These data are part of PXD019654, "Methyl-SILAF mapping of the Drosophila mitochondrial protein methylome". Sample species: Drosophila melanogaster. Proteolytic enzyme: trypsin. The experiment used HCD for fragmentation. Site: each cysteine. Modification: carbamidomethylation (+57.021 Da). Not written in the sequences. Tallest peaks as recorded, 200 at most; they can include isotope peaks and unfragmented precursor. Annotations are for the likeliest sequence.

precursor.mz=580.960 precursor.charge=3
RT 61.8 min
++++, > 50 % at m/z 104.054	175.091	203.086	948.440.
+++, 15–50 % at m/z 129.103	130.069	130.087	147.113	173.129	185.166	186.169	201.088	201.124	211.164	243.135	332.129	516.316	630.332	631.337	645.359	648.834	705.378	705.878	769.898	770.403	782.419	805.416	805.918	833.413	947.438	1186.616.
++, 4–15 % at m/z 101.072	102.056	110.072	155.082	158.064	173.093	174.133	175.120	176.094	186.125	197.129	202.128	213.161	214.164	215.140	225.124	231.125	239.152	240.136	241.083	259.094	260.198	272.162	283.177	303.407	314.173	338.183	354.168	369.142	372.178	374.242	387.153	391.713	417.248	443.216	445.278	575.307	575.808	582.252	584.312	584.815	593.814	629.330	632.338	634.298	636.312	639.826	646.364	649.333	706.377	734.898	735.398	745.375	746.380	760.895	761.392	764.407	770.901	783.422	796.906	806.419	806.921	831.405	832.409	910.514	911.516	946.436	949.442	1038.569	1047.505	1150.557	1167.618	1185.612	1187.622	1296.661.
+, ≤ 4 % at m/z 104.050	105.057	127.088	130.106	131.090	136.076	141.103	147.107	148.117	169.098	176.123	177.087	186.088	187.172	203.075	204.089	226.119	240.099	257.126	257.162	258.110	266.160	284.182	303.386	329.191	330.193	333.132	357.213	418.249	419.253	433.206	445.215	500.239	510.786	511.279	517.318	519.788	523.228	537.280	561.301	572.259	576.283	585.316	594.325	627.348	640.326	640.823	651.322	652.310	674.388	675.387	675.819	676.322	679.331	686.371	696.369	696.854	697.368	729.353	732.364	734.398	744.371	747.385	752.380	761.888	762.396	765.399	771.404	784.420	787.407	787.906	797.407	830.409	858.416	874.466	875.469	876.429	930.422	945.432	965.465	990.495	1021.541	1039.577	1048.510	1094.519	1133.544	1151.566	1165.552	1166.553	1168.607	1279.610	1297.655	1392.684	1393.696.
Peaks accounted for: 147.113: y1, 260.198: y2, 374.242: y3, 445.278: y4, 516.316: y5, 645.359: y6, 782.419: y7, 391.713: y7 2+, 910.514: y8, 1038.569: y9, 519.788: y9 2+, 1167.618: y10, 584.312: y10 2+, 1296.661: y11, 648.834: y11 2+, 705.378: y12 2+, 769.898: y13 2+, 805.416: y14 2+, 537.280: y14 3+, 203.086: b2, 332.129: b3, 445.215: b4, 129.103: y1-H2O, 130.087: y1-NH3, 357.213: y3-NH3, 627.348: y6-H2O, 764.407: y7-H2O, 765.399: y7-NH3, 1021.541: y9-NH3, 510.786: y9-H2O 2+, 511.279: y9-NH3 2+, 575.307: y10-H2O 2+, 639.826: y11-H2O 2+, 696.369: y12-H2O 2+, 760.895: y13-H2O 2+, 796.906: y14-NH3 2+, 175.091: a2, 173.093: internal AE-CO, 186.088: internal AN, 201.088: internal AE, 215.140: internal EL-CO, 225.124: internal EL-H2O, 240.099: internal EQ-H2O, 241.083: internal EE-H2O, 243.135: internal EL, 257.126: internal AAN, 257.162: internal QK, 258.110: internal EQ, 259.094: internal EE, 314.173: internal AEL, 354.168: internal ELE-H2O, 369.142: internal EEQ-H2O, 372.178: internal ELE, 387.153: internal EEQ, 443.216: internal AELE, 500.239: internal LEEQ, 101.072: imm Q, 102.056: imm E, 104.054: imm M, 110.072: imm H, 105.057: imm M M+1, 130.106: y1-H2O M+1, 131.090: y1-NH3 M+1, 148.117: y1 M+1, 176.094: a2 M+1, 204.089: b2 M+1, 333.132: b3 M+1, 517.318: y5 M+1, 575.808: y10-H2O 2+ M+1, 584.815: y10 2+ M+1, 585.316: y10 2+ M+2, 640.326: y11-H2O 2+ M+1, 640.823: y11-H2O 2+ M+2, 646.364: y6 M+1, 649.333: y11 2+ M+1, 705.878: y12 2+ M+1, 706.377: y12 2+ M+2, 761.392: y13-H2O 2+ M+1, 761.888: y13-H2O 2+ M+2, 762.396: y13-H2O 2+ M+3, 770.403: y13 2+ M+1, 770.901: y13 2+ M+2, 771.404: y13 2+ M+3, 783.422: y7 M+1, 784.420: y7 M+2, 797.407: y14-NH3 2+ M+1, 805.918: y14 2+ M+1, 806.419: y14 2+ M+2, 806.921: y14 2+ M+3, 911.516: y8 M+1, 1039.577: y9 M+1, 1297.655: y11 M+1
Rank 1: MAELEEQKHEAANLK, confident
Theoretical neutral mass: 1739.8512 Da; Explained intensity: 56%; Backbone bonds with an ion: 14 of 14; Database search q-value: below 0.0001